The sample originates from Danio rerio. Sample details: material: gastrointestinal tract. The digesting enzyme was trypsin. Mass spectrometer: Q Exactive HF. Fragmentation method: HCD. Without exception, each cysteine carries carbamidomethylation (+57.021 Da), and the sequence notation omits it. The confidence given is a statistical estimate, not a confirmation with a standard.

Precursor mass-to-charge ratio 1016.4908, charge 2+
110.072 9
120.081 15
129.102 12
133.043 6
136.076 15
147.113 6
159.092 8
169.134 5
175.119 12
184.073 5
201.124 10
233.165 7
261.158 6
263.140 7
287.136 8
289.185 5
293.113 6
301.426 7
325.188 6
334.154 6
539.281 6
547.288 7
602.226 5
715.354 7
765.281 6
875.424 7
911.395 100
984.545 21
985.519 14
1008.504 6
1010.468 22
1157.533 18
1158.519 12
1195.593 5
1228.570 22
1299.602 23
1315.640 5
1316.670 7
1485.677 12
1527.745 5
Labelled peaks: 120.081 immonium F, 129.102 y1-H2O, 133.043 immonium C(cam), 136.076 immonium Y, 147.113 y1, 159.092 immonium W, 201.124 b2, 287.136 int SAQ, 334.154 int FW, 539.281 y4, 547.288 b5, 602.226 int PCDTQ, 715.354 b6-H2O, 911.395 y7, 1010.468 y8, 1157.533 y9, 1228.570 y10, 1299.602 y11, 1485.677 y12
Ranking:
- LSAQFWAAFVPCDTQYK | 0.90
PTMs: only the fixed ones
Elemental formula: C95H134N22O26S
Theoretical neutral mass: 2030.9560 Da
Matched intensity: 65%
Source protein: Dipeptidase (dpep1, F1QFU9)
Observed mass: 2030.967 Da
Order taken from the database: L1-S2, A3-F5, P11-D13, T14-Y16